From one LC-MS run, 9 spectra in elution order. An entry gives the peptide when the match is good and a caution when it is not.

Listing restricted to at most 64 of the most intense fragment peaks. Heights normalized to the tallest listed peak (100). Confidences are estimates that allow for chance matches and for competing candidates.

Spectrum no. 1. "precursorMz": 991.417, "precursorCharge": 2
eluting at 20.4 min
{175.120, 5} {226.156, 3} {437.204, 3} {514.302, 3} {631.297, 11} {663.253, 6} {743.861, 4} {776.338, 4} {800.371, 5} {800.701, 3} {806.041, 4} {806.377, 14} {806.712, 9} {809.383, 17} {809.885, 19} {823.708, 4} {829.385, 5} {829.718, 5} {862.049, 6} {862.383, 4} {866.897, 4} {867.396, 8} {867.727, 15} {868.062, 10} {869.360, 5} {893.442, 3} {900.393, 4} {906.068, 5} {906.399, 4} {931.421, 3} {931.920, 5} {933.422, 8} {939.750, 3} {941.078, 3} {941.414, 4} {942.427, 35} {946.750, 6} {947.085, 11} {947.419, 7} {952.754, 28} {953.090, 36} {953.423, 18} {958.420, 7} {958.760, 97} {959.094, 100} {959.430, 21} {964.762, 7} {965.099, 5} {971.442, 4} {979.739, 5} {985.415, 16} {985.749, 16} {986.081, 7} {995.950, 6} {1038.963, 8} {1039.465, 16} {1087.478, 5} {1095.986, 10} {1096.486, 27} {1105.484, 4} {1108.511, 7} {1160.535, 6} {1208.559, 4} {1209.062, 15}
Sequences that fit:
#1 (-17.03)-QGGGDHQIHS(+79.97)ASDDEIPR - 0.50
#2 (-17.03)-QGGGDHQIHSAS(+79.97)DDEIPR - 0.40
Localization is not certain.
Peak annotations (first sequence): 942.43 -> precursor-H3PO4++, 1108.51 -> y10-H3PO4+, 663.25 -> b7+, 175.12 -> y1+, 776.34 -> b8+, 743.86 -> y13-H3PO4++, 971.44 -> y9-H3PO4+, 514.30 -> y4+

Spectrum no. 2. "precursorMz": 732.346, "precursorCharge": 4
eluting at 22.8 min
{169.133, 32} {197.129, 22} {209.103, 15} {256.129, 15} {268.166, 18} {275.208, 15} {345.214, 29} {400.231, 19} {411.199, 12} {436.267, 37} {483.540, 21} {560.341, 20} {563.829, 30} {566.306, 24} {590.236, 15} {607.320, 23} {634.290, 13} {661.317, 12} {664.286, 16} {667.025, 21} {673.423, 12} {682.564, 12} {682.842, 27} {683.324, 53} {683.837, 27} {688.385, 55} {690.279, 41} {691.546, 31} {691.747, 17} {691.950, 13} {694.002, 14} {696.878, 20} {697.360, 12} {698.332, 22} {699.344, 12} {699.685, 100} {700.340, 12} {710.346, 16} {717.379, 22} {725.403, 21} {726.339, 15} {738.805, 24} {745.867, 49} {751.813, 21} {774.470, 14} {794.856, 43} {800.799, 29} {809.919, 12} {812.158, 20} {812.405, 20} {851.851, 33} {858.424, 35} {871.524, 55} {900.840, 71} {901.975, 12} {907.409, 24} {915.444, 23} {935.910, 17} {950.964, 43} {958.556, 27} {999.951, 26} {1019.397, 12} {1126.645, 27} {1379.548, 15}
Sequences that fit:
#1 AEPHSEDDSRDAS(+79.97)PPEPASPTIGLDKK - 0.55
#2 AEPHS(+79.97)EDDSRDASPPEPASPTIGLDKK - 0.20
#3 AEPHSEDDS(+79.97)RDASPPEPASPTIGLDKK - 0.10
Localization is not certain.
Source protein: Sterile alpha motif domain-containing protein 14 (Samd14, Q8K070)
Peak annotations (first sequence): 900.84 -> b16++, 871.52 -> y8+, 690.28 -> b13-H3PO4++, 436.27 -> y8++, 851.85 -> b16-H3PO4++, 563.83 -> y11++, 1126.65 -> y11+, 958.56 -> y9+, 738.81 -> b14-H3PO4++, 725.40 -> y14++, 560.34 -> y5+, 1379.55 -> b13-H3PO4+, 256.13 -> int(PAS), 275.21 -> y2+, 774.47 -> y7+, 1019.40 -> b19-H2O++, 673.42 -> y6+

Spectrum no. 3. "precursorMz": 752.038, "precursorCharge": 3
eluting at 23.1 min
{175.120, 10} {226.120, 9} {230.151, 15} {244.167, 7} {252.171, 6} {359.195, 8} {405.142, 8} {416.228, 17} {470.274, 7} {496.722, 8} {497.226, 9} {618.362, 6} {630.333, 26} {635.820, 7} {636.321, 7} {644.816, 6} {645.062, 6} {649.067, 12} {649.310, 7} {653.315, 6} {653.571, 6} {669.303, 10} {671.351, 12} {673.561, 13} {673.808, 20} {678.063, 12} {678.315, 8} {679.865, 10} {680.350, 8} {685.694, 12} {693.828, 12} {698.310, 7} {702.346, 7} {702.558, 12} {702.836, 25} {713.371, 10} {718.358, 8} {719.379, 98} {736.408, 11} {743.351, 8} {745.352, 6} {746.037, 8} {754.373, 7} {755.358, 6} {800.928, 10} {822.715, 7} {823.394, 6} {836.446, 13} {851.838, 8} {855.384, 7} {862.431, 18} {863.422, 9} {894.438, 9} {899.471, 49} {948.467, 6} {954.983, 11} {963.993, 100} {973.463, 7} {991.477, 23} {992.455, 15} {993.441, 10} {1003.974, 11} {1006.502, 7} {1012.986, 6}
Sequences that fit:
#1 TKEGS(+79.97)AELVPRPAPSSAGTYR - 0.90
Calculated monoisotopic mass: 2253.0791 Da | Intensity explained: 48% | Cleavages seen: 10 of 20 | Source protein: XK-related protein 7 (Xkr7, Q5GH64)
Peak annotations: 963.99 -> y19-H3PO4++, 719.38 -> precursor-H3PO4+++, 899.47 -> y18-H3PO4++, 630.33 -> y12++, 230.15 -> b2+, 836.45 -> y16++, 671.35 -> y13-NH3++, 1003.97 -> y19-H2O++, 736.41 -> y14++, 175.12 -> y1+, 800.93 -> y15++, 679.87 -> y13++, 746.04 -> precursor-H2O+++, 359.20 -> b3+, 718.36 -> y20+++, 1006.50 -> y10+, 948.47 -> y18++, 1012.99 -> y19++

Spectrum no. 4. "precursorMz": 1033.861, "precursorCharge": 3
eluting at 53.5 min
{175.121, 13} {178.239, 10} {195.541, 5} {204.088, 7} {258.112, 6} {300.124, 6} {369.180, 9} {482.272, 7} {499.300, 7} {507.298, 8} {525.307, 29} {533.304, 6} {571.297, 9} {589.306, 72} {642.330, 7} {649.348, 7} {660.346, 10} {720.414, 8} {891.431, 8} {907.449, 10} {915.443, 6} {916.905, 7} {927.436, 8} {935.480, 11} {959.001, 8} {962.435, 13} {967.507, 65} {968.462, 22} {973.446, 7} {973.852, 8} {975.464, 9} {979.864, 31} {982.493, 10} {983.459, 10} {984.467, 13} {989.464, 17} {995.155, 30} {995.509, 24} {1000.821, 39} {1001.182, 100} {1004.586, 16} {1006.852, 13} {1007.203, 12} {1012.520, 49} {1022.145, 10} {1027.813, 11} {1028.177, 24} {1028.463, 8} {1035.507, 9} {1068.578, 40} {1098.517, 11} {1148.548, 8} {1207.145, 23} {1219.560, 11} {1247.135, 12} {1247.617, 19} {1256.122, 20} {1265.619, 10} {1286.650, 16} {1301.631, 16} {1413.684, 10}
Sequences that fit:
#1 KQELANSSDVTLPDRPLS(+79.97)PPLTAPPTM(+15.99)K - 0.60
Peak annotations: 1001.18 -> precursor-H3PO4+++, 589.31 -> y5+, 967.51 -> b18-H3PO4++, 1012.52 -> precursor-CH4SO+++, 1068.58 -> y10+, 525.31 -> y5-CH4SO+, 1028.18 -> precursor-NH3+++, 1207.15 -> b23-H3PO4++, 1256.12 -> b23++, 1247.62 -> b23-NH3++, 1286.65 -> b12+, 1247.14 -> b23-H2O++, 1265.62 -> y23++, 907.45 -> y16++, 1413.68 -> y26-NH3++, 660.35 -> y6+, 571.30 -> y5-H2O+, 369.18 -> b3-NH3+, 973.45 -> b9+, 642.33 -> y6-H2O+, 482.27 -> int(LPDR)

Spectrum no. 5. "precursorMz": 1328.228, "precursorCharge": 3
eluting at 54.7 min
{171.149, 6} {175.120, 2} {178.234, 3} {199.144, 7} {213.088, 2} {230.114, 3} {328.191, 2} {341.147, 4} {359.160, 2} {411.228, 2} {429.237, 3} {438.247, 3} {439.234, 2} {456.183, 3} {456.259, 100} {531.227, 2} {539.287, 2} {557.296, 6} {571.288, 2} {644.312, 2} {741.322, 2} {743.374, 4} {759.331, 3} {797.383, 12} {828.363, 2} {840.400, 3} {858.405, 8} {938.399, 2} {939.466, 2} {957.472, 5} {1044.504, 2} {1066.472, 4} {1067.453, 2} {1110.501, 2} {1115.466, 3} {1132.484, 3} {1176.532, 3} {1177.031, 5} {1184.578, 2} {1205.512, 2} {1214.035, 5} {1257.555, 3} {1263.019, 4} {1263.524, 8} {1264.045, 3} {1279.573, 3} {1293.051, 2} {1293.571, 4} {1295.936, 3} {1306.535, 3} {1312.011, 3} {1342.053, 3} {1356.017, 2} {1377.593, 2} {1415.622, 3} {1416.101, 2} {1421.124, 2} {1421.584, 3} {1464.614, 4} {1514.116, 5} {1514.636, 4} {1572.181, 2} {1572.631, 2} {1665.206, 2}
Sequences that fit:
#1 VVETQWDVSSAASPES(+79.97)PEEC(+57.02)ARPEEPAS(+79.97)PEDPPSR - 0.95
Calculated monoisotopic mass: 3981.6289 Da | Intensity explained: 71% | Cleavages seen: 14 of 34 | Source protein: Kelch repeat and BTB domain-containing protein 11 (Kbtbd11, Q8BNW9)
Peak annotations: 456.26 -> y4+, 797.38 -> y7+, 1263.52 -> y22-H3PO4++ M+1, 858.41 -> b7+, 199.14 -> b2+, 557.30 -> b5+, 171.15 -> a2+, 957.47 -> b8+, 743.37 -> b6+, 1464.61 -> y27-H3PO4++, 1263.02 -> y22-H3PO4++, 341.15 -> int(ETQ-H2O), 1066.47 -> y19-H3PO4++, 438.25 -> y4-H2O+, 230.11 -> int(TQ), 1306.54 -> y23-H3PO4++, 429.24 -> b4+, 1342.05 -> y24-H3PO4++, 1115.47 -> y19++, 1312.01 -> y22++, 840.40 -> b7-H2O+, 1044.50 -> b9+, 939.47 -> b8-H2O+, 539.29 -> b5-H2O+, 439.23 -> y4-NH3+, 571.29 -> y5+, 213.09 -> int(DP), 328.19 -> b3+, 359.16 -> int(ETQ), 411.23 -> b4-H2O+, 175.12 -> y1+, 531.23 -> int(TQWD)

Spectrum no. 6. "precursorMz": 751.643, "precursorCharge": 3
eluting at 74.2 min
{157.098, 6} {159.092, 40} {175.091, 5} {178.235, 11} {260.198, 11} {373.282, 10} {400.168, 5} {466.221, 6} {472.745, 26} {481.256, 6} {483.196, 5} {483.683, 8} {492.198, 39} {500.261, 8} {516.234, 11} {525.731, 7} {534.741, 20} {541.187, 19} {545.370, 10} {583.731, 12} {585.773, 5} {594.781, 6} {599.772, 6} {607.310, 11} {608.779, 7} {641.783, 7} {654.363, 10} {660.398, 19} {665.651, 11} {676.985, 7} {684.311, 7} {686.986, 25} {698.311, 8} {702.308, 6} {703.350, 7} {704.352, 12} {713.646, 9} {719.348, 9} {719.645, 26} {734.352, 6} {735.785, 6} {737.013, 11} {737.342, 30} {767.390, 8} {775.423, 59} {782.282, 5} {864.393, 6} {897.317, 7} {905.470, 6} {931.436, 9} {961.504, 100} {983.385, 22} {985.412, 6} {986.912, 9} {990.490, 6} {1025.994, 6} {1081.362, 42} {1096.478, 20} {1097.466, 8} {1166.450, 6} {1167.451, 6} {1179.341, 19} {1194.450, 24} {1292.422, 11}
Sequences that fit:
#1 RGTGQS(+79.97)DDS(+79.97)DIWDDTALIK - 0.90
Calculated monoisotopic mass: 2251.9036 Da | Intensity explained: 47% | Cleavages seen: 10 of 18 | Source protein: Survival motor neuron protein (Smn1, P97801)
Peak annotations: 961.50 -> y8+, 775.42 -> y7+, 1081.36 -> b10-H3PO4+, 159.09 -> W immonium, 472.75 -> y8-NH3++, 1194.45 -> b11-H3PO4+, 1179.34 -> b10+, 541.19 -> b10-H3PO4++, 660.40 -> y6+, 1292.42 -> b11+, 260.20 -> y2+, 373.28 -> y3+, 545.37 -> y5+, 500.26 -> b5+, 684.31 -> b7-H3PO4+, 897.32 -> b8+, 481.26 -> y8++, 400.17 -> b8-H3PO4++, 782.28 -> b7+

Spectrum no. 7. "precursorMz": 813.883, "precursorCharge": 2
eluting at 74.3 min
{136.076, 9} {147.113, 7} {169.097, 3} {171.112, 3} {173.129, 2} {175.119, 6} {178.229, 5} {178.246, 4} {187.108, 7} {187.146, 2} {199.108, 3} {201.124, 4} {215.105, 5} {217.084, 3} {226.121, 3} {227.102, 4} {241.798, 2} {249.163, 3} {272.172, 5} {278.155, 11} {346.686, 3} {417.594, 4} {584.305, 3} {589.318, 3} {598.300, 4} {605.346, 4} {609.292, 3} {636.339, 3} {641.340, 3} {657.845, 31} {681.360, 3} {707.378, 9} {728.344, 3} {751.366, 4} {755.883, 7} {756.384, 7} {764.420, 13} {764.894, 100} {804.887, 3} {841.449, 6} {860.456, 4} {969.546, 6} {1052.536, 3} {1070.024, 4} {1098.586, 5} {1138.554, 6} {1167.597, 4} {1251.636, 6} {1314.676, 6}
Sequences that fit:
#1 DVFS(+79.97)EKSLSYLMK - 0.99
Calculated monoisotopic mass: 1625.7412 Da | Intensity explained: 67% | Cleavages seen: 7 of 12 | Source protein: MAGUK p55 subfamily member 3 (Mpp3, O88910)
Peak annotations: 764.89 -> precursor-H3PO4++, 657.85 -> y11-H3PO4++, 278.16 -> y2+, 136.08 -> Y immonium, 707.38 -> y12-H3PO4++, 147.11 -> y1+, 187.11 -> a2+, 1138.55 -> b10-H3PO4+, 1314.68 -> y11-H3PO4+, 969.55 -> y8+, 1251.64 -> b11-H3PO4+, 841.45 -> y7+, 215.11 -> b2+, 1098.59 -> y9+, 201.12 -> int(SL), 1167.60 -> y10-H3PO4+, 804.89 -> precursor-H2O++, 584.31 -> y10-H3PO4++, 641.34 -> y5+, 173.13 -> int(SL-CO)

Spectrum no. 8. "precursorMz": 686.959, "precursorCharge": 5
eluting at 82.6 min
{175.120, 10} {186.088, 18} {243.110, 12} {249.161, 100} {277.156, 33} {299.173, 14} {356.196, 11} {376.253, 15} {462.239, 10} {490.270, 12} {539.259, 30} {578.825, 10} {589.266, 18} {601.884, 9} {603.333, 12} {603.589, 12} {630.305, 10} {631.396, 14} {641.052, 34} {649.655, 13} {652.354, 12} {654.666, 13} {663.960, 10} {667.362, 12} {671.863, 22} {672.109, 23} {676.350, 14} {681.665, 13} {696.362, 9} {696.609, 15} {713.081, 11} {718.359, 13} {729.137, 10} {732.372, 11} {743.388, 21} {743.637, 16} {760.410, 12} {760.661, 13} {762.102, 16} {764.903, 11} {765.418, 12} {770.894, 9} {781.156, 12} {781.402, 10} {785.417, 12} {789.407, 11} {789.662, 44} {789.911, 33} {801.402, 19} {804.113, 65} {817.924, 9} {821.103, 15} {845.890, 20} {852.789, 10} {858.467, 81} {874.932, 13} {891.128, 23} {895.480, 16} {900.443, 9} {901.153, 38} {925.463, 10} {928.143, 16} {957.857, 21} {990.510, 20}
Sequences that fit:
#1 YLGQGLQYGS(+79.97)FTDLRHPTDLLSHPLPLRR - 0.40
#2 YLGQGLQYGSFT(+79.97)DLRHPTDLLSHPLPLRR - 0.15
#3 YLGQGLQY(+79.97)GSFTDLRHPTDLLSHPLPLRR - 0.15
#4 YLGQGLQYGSFTDLRHPTDLLS(+79.97)HPLPLRR - 0.10
Localization is not certain.
Peak annotations (first sequence): 249.16 -> a2+, 641.05 -> y16+++, 277.16 -> b2+, 891.13 -> y22+++, 743.39 -> b7-NH3+, 990.51 -> y25+++, 762.10 -> y19+++, 376.25 -> y6++, 299.17 -> int(LGQ), 760.41 -> b7+, 667.36 -> precursor-H3PO4^5, 243.11 -> int(GQG), 713.08 -> y18+++, 356.20 -> int(LGQG), 175.12 -> y1+, 462.24 -> b4+

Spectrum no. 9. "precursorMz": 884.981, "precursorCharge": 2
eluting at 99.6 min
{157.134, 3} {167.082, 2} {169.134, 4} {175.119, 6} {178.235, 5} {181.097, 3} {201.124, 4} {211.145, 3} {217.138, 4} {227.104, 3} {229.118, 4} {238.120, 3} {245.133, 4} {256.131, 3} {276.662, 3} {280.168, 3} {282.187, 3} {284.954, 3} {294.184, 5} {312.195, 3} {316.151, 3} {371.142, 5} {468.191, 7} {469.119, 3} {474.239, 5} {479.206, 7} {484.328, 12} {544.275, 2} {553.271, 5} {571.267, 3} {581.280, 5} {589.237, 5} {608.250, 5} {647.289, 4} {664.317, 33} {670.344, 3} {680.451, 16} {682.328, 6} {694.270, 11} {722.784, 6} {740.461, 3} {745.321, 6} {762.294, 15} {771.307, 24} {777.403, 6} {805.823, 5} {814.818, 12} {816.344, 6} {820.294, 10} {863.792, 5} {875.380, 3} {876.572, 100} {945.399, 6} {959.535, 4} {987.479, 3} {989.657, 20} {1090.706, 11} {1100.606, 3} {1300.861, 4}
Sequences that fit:
#1 (+42.01)-MQS(+79.97)PLTIPVPVPVLR - 0.99
Calculated monoisotopic mass: 1767.9358 Da | Intensity explained: 48% | Cleavages seen: 7 of 14 | Source protein: Gem-associated protein 7 (Gemin7, Q9CWY4)
Peak annotations: 876.57 -> y8+, 989.66 -> y9+, 680.45 -> y6+, 762.29 -> b6-H2O+, 484.33 -> y4+, 1090.71 -> y10+, 468.19 -> b4-H3PO4+, 175.12 -> y1+, 682.33 -> b6-H3PO4+, 581.28 -> b5-H3PO4+, 371.14 -> b3-H3PO4+, 294.18 -> int(PVP), 875.38 -> b7-H2O+, 312.20 -> int(PLT), 469.12 -> b3+, 211.15 -> int(PL)

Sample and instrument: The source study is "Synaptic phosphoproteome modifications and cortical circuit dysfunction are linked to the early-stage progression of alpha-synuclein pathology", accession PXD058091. The biological material was derived from Mus musculus. Mice were injected in the cortex or striatum with mouse alpha-synuclein preformed fibrils (PFFs) or monomeric alpha-synuclein as control to model early synucleinopathy. Phosphoproteomics of sensorimotor cortex homogenates 3 months post-injection compares PFF- versus monomer-injected animals for each injection site. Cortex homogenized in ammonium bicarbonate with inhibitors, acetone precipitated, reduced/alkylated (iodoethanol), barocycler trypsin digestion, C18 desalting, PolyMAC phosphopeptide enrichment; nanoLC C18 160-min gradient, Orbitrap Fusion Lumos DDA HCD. The sample: strain: C57; material: sensorimotor cortex homogenate; treatment: alpha-synuclein preformed fibrils; time: 3 months post-injection; extract: phosphopeptide enrichment (PolyMAC). The protease used was trypsin. Run on Orbitrap Fusion Lumos, fragmented with HCD.